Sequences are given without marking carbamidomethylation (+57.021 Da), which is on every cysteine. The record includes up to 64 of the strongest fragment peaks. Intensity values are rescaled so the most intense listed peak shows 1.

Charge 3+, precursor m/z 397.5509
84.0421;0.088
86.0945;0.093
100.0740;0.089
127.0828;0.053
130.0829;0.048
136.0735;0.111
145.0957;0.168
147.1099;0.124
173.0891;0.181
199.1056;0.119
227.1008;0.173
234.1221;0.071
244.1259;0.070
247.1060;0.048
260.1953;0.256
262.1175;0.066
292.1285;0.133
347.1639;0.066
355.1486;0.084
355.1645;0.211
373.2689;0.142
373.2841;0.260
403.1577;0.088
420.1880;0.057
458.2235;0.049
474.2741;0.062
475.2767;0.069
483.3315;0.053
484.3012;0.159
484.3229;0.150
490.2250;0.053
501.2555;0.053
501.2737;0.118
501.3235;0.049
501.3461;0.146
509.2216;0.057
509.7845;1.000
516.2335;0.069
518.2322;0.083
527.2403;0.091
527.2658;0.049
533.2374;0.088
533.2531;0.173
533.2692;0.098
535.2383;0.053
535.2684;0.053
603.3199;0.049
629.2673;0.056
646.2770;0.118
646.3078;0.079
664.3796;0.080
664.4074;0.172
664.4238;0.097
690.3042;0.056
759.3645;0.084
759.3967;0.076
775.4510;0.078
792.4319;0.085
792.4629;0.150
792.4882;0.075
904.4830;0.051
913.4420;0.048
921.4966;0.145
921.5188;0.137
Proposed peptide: ATPEQYQILK
Est. probability: 0.99
Other possibilities: none in contention
Modified residues: none
Chemical formula: C54H87N13O17
Calculated mass: 1189.6343 Da
Error: -2.9 ppm
Backbone bonds with an ion: 8 of 9
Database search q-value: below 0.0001
Species: Homo sapiens
Precursor neutral mass: 1189.631 Da
Order taken from the database: A1-T2
Peak labels:
* 86.0945 = immonium L/I
* 130.0829 = y1-NH3
* 136.0735 = immonium Y
* 145.0957 = a2
* 147.1099 = y1
* 173.0891 = b2
* 199.1056 = int. TP
* 227.1008 = int. PE
* 260.1953 = y2
* 292.1285 = int. QY
* 373.2841 = y3
* 420.1880 = int. QYQ
* 484.3012 = y4-NH3
* 501.2737 = y8-NH3++
* 501.3461 = y4
* 509.7845 = y8++
* 527.2403 = b5
* 533.2692 = int. QYQI
* 646.2770 = int. PEQYQ
* 664.4074 = y5
* 690.3042 = b6
* 759.3645 = int. PEQYQI
* 792.4629 = y6
* 904.4830 = y7-NH3
* 913.4420 = b8-H2O
* 921.4966 = y7

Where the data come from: Source species: Homo sapiens. Sample conditions: material: induced pluripotent stem cells; strain: 32R1-P32. Enzymatic digestion was performed using trypsin. Note that the instrument was TripleTOF 5600.